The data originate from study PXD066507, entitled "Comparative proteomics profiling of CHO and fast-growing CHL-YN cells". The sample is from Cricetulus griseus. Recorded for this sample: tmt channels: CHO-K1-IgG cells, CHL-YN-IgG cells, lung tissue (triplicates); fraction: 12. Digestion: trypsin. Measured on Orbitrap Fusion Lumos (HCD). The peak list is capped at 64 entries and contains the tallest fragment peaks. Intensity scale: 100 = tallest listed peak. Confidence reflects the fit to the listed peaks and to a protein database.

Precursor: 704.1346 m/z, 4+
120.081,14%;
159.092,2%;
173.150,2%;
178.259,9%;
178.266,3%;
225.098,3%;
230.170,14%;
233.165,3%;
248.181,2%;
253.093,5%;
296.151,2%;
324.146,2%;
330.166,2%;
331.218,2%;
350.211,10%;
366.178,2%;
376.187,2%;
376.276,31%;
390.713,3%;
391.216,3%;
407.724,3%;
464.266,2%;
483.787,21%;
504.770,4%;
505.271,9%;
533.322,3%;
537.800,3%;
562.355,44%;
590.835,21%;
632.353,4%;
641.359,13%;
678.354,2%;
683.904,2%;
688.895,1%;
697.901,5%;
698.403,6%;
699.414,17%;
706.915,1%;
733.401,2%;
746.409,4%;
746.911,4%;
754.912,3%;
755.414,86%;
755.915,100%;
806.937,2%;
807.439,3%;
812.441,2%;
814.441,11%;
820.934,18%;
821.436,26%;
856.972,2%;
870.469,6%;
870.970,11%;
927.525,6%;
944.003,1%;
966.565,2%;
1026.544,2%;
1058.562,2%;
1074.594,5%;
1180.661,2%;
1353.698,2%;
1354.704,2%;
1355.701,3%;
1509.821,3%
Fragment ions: 376.276: y1+, 562.355: y2+, 699.414: y3+, 350.211: y3++, 814.441: y4+, 407.724: y4++, 927.525: y5+, 464.266: y5++, 1074.594: y6+, 537.800: y6++, 331.218: b1+, 966.565: b4+, 483.787: b4++, 533.322: b5++, 1180.661: b6+, 590.835: b6++, 641.359: b7++, 697.901: b8++, 1509.821: b9+, 755.414: b9++, 820.934: b10++, 870.469: b11++, 944.003: b12++, 632.353: b7-H2O++, 688.895: b8-H2O++, 746.409: b9-H2O++, 225.098: internal DH-CO, 253.093: internal DH, 296.151: internal HW-CO, 324.146: internal HW, 330.166: internal DTL, 366.178: internal LDH, 376.187: internal FLD, 120.081: Imm-F, 159.092: Imm-W, 230.170: tag ion, 698.403: b8++ iso1, 746.911: b9-H2O++ iso1, 755.915: b9++ iso1, 821.436: b10++ iso1, 870.970: b11++ iso1
Candidate sequences: {"(+229.16)-TK(+229.16)YDVDTLDMVFLDHWK(+229.16)": "99%"}
Precursor error: +0.5 ppm; Explained intensity: 89%; Cleavages seen: 14 of 16; Order not shown by the fragments: K2-D4